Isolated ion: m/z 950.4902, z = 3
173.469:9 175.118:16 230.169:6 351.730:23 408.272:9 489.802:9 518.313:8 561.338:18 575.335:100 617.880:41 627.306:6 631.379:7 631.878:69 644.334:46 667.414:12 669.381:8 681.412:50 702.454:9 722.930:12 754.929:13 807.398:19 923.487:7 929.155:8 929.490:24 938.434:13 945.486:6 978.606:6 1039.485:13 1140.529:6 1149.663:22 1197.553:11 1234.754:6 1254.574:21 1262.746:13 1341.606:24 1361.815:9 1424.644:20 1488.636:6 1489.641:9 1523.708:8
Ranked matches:
1) (tmt)-K(tmt)DLYGNIVM(ox)SGGTTMYPGLSDR (prob. 99%)
Precursor mass error: -0.6 ppm; Explained intensity: 83%; Bond coverage: 16 of 21; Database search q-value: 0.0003; Protein match: Actin (CTHT_0062070, G0SE15); Location: 291-312; Neutral mass: 2848.449 Da
Fragment ions: 175.118 y1, 230.169 tag ion, 351.730 b2²⁺, 408.272 b3²⁺, 489.802 b4²⁺, 518.313 b5²⁺, 575.335 b6²⁺, 627.306 y6-NH3, 631.878 b7²⁺, 644.334 y6, 681.412 b8²⁺, 702.454 b2, 754.929 b9²⁺, 807.398 y7, 929.155 prec-CH4SO³⁺, 929.490 prec-CH4SO³⁺+i, 938.434 y8, 978.606 b4, 1039.485 y9, 1140.529 y10, 1149.663 b6, 1197.553 y11, 1234.754 a7, 1254.574 y12, 1262.746 b7, 1341.606 y13, 1361.815 b8, 1424.644 y14-CH4SO, 1488.636 y14, 1489.641 y14+i, 1523.708 y15-CH4SO

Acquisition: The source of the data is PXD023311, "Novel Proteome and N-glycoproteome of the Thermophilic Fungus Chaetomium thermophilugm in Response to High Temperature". The sample derives from Thermochaetoides thermophila. Conditions of this sample: strain: CGMCC 3.17990; material: mycelium; medium: CCM medium; time: 3 days growth; temperature: 30, 50 and 55 °C mixed in one TMT set; fraction: 17. The sample was digested using trypsin. Fragment spectra were generated by HCD and measured on Q Exactive Plus.